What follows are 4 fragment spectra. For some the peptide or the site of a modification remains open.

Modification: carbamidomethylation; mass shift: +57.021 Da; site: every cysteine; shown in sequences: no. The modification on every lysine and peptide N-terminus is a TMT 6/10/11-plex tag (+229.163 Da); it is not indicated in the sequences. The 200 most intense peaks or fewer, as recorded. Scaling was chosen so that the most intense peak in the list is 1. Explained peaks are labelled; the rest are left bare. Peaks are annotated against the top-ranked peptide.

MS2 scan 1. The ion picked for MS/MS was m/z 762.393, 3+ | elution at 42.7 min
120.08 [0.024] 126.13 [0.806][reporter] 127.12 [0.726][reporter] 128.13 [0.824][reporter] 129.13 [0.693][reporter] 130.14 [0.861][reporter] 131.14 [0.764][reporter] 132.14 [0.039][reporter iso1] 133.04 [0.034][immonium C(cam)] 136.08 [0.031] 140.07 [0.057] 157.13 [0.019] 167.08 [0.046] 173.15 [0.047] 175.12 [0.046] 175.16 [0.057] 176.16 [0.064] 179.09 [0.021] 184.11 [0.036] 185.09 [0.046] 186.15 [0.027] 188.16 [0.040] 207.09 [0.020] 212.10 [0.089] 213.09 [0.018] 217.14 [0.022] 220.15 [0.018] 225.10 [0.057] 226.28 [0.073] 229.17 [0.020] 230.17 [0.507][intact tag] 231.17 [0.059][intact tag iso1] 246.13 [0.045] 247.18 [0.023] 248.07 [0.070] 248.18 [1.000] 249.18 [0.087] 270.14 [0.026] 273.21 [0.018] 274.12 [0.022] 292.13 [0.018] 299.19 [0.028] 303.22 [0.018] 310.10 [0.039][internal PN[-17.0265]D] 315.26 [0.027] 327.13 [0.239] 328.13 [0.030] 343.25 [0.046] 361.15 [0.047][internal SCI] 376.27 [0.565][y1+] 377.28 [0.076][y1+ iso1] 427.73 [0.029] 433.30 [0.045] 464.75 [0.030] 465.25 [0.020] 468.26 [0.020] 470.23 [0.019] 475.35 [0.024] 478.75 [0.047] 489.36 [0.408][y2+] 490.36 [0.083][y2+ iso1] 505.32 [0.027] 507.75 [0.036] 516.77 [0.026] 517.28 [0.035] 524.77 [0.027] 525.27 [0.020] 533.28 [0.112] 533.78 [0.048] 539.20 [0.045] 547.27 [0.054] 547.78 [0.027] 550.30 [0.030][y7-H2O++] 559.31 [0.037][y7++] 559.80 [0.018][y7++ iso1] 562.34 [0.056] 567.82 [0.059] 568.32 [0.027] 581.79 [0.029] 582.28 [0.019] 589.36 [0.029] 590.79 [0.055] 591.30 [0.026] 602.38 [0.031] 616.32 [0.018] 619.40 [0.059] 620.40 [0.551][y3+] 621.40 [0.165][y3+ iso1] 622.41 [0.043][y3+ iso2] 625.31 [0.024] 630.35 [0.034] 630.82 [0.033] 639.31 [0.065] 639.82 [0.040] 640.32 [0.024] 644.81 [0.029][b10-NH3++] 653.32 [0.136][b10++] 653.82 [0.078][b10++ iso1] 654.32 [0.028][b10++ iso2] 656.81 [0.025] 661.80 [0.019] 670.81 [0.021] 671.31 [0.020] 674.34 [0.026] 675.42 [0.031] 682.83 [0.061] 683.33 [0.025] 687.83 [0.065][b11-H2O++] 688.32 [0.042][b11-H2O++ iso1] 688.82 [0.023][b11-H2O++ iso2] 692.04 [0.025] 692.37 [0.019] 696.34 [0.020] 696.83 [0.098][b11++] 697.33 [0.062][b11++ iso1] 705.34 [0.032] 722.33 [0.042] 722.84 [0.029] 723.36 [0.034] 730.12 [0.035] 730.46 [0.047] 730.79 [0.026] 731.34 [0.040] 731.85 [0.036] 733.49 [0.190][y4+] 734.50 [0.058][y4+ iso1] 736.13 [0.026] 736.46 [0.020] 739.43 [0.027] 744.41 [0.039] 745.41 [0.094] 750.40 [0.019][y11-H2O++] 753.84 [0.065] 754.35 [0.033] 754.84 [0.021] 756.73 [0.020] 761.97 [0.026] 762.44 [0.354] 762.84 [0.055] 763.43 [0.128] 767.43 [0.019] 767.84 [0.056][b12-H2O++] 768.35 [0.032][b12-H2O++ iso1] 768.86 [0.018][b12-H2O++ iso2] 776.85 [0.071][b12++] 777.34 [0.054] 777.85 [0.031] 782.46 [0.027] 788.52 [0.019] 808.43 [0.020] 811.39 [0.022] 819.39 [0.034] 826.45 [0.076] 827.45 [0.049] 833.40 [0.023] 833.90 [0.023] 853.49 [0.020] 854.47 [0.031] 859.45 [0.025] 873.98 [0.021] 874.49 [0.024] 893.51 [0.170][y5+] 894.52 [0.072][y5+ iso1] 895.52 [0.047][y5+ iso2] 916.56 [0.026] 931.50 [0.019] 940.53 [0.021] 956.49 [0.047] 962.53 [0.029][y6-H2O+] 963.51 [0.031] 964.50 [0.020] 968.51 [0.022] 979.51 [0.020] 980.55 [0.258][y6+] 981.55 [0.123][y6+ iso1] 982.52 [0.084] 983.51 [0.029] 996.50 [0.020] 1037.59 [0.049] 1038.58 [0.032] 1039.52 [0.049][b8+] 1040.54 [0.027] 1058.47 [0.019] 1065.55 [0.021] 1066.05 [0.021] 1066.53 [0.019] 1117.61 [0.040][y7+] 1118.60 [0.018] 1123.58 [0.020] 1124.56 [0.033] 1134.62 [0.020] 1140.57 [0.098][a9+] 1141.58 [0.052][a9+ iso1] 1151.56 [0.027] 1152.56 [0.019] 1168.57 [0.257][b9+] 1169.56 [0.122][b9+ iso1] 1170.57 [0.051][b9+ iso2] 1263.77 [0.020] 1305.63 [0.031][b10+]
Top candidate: QTPN[-17.0265]DLTGEHSCIMLK
How sure: uncertain
Other possibilities: Q[-17.0265]TPNDLTGEHSCIMLK (outside chance)

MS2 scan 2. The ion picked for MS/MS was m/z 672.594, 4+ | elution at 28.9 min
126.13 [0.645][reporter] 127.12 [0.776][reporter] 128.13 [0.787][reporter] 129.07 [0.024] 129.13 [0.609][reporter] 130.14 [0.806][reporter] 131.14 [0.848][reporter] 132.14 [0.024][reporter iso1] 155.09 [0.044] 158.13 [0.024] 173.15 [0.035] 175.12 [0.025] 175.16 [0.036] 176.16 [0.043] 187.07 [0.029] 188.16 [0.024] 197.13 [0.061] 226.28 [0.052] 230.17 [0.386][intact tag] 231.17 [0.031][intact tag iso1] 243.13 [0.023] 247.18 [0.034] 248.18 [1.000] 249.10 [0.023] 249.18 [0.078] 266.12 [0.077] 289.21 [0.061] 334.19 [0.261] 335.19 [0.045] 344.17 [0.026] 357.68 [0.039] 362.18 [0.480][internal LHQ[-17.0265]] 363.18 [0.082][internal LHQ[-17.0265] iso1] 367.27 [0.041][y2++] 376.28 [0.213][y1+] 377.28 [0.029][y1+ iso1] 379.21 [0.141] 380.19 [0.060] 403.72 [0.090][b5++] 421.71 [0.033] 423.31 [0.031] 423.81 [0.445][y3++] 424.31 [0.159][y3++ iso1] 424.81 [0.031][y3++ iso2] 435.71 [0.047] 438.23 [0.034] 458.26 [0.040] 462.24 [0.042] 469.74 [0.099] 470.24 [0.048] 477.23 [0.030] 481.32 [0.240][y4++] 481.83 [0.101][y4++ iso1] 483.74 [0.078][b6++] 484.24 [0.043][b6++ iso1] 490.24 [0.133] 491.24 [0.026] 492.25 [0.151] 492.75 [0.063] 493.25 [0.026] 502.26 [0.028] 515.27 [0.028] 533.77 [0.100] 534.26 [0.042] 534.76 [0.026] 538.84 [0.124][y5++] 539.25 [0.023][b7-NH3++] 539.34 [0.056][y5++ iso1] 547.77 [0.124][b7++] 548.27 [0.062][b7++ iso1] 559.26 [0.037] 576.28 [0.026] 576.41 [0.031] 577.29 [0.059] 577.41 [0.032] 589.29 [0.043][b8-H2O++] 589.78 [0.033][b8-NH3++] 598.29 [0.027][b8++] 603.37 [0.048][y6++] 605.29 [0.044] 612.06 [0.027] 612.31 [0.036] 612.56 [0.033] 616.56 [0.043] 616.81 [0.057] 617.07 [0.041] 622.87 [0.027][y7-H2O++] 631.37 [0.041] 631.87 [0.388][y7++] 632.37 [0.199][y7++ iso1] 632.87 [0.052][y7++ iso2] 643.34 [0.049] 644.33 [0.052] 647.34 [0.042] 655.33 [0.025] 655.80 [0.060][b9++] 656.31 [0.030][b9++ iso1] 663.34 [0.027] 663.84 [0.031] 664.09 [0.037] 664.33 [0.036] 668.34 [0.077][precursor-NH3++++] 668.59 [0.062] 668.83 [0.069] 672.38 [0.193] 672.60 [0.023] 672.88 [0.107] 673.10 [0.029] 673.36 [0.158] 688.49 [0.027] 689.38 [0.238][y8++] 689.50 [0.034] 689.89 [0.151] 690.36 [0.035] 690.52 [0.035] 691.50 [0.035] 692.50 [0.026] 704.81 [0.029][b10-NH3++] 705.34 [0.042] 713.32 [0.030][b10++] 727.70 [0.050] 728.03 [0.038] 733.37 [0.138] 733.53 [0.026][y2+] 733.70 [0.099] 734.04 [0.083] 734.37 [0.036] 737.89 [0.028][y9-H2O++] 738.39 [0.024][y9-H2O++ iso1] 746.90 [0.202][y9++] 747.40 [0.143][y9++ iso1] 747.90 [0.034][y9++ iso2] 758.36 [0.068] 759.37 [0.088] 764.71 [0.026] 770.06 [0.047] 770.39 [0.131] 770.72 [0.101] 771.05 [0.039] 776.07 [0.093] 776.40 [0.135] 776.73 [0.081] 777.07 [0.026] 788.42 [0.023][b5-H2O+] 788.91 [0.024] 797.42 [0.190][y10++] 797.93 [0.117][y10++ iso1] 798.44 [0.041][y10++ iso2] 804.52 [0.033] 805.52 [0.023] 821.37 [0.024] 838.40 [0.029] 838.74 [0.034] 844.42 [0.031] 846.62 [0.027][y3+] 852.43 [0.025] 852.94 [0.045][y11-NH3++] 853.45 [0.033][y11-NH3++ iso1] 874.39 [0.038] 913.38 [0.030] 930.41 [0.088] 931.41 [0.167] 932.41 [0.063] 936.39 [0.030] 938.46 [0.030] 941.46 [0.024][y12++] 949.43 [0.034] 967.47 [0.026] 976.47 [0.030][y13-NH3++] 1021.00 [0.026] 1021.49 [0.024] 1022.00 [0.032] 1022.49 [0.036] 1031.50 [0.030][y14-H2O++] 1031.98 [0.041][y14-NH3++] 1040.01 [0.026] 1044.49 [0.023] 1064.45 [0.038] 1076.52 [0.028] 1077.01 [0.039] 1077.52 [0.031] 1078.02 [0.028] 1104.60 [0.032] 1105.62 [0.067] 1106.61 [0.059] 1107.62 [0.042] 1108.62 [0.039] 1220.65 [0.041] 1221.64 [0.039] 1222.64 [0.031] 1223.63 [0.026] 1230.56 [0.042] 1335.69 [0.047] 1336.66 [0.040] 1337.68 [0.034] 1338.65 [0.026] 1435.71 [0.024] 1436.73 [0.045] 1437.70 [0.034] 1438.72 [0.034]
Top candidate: QLHQ[-17.0265]SCQTDDGEDDLKK
How sure: outside chance
Other possibilities: Q[-17.0265]LHQSCQTDDGEDDLKK (outside chance); QLHQSCQ[-17.0265]TDDGEDDLKK (outside chance)

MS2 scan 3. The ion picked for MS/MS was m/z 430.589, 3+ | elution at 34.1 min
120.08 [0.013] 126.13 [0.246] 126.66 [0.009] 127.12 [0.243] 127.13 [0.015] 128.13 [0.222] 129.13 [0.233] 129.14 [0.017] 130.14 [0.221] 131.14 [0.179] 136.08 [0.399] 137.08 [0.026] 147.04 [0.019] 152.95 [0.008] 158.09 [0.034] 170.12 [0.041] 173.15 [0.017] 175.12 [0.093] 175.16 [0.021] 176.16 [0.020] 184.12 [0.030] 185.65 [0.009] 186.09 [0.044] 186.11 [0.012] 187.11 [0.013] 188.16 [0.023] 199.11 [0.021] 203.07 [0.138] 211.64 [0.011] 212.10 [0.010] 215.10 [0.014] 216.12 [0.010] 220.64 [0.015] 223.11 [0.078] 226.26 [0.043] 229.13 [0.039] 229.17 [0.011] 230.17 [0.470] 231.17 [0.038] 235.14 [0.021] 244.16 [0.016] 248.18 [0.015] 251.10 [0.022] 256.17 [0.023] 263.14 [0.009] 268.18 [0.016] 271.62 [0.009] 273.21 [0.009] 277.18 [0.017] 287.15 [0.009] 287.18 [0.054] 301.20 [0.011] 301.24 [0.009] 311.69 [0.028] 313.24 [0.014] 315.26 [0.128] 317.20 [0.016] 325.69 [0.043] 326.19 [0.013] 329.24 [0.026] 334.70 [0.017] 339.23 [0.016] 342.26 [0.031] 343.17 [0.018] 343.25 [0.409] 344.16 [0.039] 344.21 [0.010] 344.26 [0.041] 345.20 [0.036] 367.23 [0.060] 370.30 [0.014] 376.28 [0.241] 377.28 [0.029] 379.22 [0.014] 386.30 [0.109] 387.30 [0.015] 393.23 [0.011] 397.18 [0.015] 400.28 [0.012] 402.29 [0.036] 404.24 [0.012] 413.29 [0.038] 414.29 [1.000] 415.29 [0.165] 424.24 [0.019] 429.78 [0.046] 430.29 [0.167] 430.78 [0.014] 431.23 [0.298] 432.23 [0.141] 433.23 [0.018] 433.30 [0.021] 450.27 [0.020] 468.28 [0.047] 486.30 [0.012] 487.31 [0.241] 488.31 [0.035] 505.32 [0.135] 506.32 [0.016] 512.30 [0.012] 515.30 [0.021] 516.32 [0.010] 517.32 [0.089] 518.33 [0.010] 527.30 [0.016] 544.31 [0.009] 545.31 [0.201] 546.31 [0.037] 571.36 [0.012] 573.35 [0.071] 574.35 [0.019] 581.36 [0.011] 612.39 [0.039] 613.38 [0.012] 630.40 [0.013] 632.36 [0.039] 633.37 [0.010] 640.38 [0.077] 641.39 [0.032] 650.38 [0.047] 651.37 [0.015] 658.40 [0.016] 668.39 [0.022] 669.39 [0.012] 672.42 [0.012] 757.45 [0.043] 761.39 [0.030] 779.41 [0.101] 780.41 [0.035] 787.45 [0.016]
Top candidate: no peptide assigned

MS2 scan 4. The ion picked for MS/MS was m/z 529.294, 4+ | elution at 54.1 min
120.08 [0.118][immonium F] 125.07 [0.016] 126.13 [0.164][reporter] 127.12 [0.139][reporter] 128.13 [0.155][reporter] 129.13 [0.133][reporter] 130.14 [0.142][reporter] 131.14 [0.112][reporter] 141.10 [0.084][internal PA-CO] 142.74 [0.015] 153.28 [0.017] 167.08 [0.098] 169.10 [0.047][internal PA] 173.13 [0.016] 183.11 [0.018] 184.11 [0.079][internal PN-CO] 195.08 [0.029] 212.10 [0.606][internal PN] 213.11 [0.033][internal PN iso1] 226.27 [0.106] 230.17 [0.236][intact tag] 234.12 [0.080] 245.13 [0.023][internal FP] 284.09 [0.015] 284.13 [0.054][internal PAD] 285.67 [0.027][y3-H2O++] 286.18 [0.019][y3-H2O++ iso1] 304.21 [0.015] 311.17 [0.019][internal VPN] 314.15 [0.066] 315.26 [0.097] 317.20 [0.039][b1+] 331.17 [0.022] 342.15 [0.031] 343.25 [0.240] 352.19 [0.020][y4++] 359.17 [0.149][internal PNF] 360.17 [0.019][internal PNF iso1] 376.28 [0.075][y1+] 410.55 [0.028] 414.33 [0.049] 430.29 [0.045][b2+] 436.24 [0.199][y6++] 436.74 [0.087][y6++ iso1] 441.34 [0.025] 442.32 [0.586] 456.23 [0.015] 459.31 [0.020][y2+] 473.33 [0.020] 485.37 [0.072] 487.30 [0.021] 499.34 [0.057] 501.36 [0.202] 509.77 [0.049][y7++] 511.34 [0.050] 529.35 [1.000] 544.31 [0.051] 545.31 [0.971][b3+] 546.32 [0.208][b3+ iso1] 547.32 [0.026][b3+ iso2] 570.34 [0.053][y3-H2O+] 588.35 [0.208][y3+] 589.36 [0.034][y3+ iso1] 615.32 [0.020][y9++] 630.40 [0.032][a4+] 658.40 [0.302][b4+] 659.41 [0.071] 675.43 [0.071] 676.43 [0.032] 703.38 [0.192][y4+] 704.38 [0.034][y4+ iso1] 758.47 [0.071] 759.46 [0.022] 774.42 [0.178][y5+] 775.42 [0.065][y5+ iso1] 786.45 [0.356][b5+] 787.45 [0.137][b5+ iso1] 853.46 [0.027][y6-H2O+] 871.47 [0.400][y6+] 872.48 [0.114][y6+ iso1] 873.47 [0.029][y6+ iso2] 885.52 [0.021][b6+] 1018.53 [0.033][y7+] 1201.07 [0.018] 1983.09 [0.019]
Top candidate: SLDIQVPNFPADET[-18.0106]K
How sure: favoured
Other possibilities: SLDIQVPNFPADE[-18.0106]TK (outside chance)

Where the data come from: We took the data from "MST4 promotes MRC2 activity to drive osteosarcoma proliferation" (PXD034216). Biological source: Homo sapiens. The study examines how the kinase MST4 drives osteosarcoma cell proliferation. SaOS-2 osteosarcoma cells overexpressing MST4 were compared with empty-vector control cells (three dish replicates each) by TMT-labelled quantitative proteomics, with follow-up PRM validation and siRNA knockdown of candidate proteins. Recorded for this sample: strain: SaOS-2; material: osteosarcoma cells; tmt mix: MST4 overexpression and empty vector control, three replicates each. Protein digestion was performed with trypsin. Acquisition details: instrument Orbitrap Fusion, fragmentation HCD.